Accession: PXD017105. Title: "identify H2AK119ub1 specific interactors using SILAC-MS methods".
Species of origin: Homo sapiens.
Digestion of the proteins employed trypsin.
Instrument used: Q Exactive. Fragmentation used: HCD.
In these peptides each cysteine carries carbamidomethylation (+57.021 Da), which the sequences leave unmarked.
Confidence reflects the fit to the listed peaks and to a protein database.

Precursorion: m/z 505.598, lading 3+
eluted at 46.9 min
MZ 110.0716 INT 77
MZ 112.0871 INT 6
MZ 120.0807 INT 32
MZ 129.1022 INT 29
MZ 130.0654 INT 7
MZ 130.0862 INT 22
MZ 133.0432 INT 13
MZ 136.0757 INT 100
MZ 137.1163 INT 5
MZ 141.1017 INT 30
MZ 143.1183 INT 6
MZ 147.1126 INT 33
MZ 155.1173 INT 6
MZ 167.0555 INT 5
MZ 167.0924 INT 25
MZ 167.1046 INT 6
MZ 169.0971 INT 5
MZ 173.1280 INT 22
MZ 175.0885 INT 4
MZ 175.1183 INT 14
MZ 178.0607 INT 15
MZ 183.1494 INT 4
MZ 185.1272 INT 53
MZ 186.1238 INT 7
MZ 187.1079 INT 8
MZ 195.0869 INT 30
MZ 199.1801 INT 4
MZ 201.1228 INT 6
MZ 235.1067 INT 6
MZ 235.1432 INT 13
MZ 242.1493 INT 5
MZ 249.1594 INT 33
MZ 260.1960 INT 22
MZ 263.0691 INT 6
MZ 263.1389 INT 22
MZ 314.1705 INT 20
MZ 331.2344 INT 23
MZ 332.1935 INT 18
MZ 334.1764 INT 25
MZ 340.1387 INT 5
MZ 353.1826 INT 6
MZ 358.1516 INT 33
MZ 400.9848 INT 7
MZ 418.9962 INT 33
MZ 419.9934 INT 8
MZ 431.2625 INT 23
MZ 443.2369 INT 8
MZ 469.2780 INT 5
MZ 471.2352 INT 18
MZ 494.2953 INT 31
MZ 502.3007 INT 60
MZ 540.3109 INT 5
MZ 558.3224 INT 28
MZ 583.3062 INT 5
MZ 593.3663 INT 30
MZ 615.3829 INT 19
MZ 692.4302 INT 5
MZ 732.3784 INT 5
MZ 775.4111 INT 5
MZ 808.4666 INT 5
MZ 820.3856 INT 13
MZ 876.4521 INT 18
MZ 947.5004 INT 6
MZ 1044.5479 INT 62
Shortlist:
  LYGHPATCLAVFR[Label:13C(6)15N(4)] - 99%
PTMs: a heavy SILAC label on R13; Elemental formula: C63[13C]6H105N15[15N]4O17S; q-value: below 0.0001; Taxon: Homo sapiens; Precursor neutral mass: 1513.772 Da; Order not fixed by the main ion series: L1-G3
Peak identities:
110.0716  imm. H
120.0807  imm. F
133.0432  imm. C(cam)
136.0757  imm. Y
141.1017  internal PA-CO
167.0924  internal GH-CO
169.0971  internal PA
185.1272  y1
195.0869  internal GH
249.1594  a2
332.1935  y2
334.1764  b3
358.1516  internal YGH
431.2625  y3
443.2369  a4
471.2352  b4
502.3007  y4
615.3829  y5
775.4111  y6
876.4521  y7
947.5004  y8
1044.5479  y9